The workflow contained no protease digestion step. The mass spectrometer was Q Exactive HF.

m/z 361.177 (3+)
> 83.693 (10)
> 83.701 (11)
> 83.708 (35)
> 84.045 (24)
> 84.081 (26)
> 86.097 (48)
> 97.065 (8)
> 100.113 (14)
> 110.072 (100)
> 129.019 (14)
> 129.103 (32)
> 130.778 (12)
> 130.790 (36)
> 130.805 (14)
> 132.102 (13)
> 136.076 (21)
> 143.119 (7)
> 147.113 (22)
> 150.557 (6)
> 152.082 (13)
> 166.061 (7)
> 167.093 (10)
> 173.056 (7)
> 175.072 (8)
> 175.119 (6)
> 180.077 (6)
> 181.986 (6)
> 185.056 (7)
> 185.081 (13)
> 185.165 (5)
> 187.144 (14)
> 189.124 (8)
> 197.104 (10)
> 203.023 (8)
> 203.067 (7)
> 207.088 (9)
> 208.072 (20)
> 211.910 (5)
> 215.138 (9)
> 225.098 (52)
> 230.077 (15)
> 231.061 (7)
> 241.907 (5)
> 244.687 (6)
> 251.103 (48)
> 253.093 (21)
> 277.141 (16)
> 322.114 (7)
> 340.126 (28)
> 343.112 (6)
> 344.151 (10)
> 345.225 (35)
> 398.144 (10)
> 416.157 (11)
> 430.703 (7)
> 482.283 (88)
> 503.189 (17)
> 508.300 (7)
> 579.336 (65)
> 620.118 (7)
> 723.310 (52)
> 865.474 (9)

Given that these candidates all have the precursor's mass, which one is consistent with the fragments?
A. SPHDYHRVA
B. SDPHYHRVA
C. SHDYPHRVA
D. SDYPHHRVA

Result: C, SHDYPHRVA.

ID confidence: 99%
Annotation: 110.072 [imm H], 482.283 [y4], 579.336 [y5], 225.098 [b2], 345.225 [y3], 340.126 [b3], 136.076 [imm Y], 503.189 [b4], 416.157 [int HDY], 197.104 [a2], 207.088 [b2-H2O], 189.124 [y2], 322.114 [b3-H2O]